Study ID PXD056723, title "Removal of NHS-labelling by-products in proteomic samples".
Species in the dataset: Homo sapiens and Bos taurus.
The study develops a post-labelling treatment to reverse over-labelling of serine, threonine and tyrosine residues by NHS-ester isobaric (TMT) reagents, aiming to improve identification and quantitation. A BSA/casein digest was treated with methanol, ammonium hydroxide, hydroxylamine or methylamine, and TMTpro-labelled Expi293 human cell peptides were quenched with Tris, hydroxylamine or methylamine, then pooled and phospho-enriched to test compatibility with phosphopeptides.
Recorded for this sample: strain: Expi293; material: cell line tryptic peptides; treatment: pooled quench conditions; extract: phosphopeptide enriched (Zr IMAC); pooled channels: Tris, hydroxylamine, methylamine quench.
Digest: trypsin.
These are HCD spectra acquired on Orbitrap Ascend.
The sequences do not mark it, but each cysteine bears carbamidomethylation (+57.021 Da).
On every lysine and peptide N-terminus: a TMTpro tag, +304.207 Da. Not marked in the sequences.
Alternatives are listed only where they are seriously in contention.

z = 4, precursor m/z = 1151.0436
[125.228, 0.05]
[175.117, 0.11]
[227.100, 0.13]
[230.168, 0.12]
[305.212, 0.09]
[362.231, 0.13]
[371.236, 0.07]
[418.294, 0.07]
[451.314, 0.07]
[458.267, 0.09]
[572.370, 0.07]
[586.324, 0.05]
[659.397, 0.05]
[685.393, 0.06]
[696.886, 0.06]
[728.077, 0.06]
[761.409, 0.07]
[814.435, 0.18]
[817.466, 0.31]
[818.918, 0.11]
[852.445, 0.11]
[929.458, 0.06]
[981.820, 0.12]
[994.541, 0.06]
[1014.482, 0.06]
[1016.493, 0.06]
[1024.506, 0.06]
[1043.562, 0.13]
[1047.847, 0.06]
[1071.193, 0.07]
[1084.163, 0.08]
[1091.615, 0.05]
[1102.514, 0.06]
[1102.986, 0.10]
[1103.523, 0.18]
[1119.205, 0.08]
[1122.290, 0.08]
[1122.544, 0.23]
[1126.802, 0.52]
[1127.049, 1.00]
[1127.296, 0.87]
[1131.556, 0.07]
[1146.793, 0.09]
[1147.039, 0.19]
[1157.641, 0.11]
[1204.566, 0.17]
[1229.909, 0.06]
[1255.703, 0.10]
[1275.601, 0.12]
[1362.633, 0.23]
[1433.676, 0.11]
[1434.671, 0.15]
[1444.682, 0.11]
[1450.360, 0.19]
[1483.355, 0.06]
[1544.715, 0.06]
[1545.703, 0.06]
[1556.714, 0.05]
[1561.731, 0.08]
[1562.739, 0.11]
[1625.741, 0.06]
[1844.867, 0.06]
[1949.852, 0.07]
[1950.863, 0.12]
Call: GPLSSAPEIVHEDLKMGS[+79.9663]DGESDQASATSSDEVQSPVR
Assignment confidence: 75%
Runners-up: GPLSSAPEIVHEDLKMGSDGES[+79.9663]DQASATSSDEVQSPVR (20%)
Too few site-determining ions to place the modification firmly.
Precursor neutral mass: 4600.145 Da
Peak assignments for the leading candidate:
817.47	b6
1362.63	y13
1147.04	p-NH3 4+ isotope
1103.52	y10
814.44	y7
1204.57	y11
1434.67	y14 isotope
362.23	b1
1043.56	b8
1275.60	y12
1950.86	y19 isotope
1433.68	y14
818.92	b13 2+
175.12	y1
1562.74	y15 isotope
1255.70	b10
305.21	cleaved tag
1146.79	p-NH3 4+
458.27	y4
1561.73	y15
572.37	b3
371.24	y3
1949.85	y19
761.41	b12 2+
728.08	b15 3+
1016.49	y9
1544.72	y15-NH3
929.46	y8
696.89	b11 2+
685.39	y6
1091.62	b15 2+
586.32	y5
659.40	b4